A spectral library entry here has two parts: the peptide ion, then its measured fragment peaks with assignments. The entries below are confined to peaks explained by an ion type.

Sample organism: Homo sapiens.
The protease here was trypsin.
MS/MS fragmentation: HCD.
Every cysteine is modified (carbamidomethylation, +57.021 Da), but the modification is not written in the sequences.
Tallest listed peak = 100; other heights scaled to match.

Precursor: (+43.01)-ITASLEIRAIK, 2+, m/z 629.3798
[129.102,100] [a1]
[130.086,29] [y1-NH3]
[147.113,44] [y1]
[157.097,47] [b1]
[240.134,54] [b2-H2O]
[258.145,37] [b2]
[311.171,35] [b3-H2O]
[329.182,21] [b3]
[398.203,18] [b4-H2O]
[465.293,14] [y8(2+)]
[487.335,9] [y4]
[500.810,21] [y9(2+)]
[551.337,37] [y10(2+)]
[600.423,27] [y5]
[842.548,46] [y7]
[929.577,93] [y8]
[1000.611,54] [y9]
[1101.655,44] [y10]
Certainty: 99%

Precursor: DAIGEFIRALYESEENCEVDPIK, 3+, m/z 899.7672
[187.072,19] [b2]
[244.092,10] [int EN]
[260.193,7] [y2]
[300.157,12] [b3]
[357.249,100] [y3]
[430.709,9] [y7(2+)]
[472.277,51] [y4]
[860.417,14] [y7]
[973.509,17] [b9]
[974.470,51] [y8]
[976.444,12] [y16(2+)]
[1086.608,84] [b10]
[1103.499,20] [y9]
[1106.545,39] [y18(2+)]
[1199.568,60] [y20(2+)]
[1249.663,32] [b11]
[1319.576,41] [y11]
[1378.687,37] [b12]
Certainty: 99%

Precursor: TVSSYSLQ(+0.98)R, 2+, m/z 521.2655
[173.129,100] [a2]
[175.119,7] [y1]
[201.124,36] [b2]
[288.156,2] [b3]
[504.280,10] [y4]
[667.344,7] [y5]
[754.379,11] [y6]
[841.408,88] [y7]
Certainty: 99%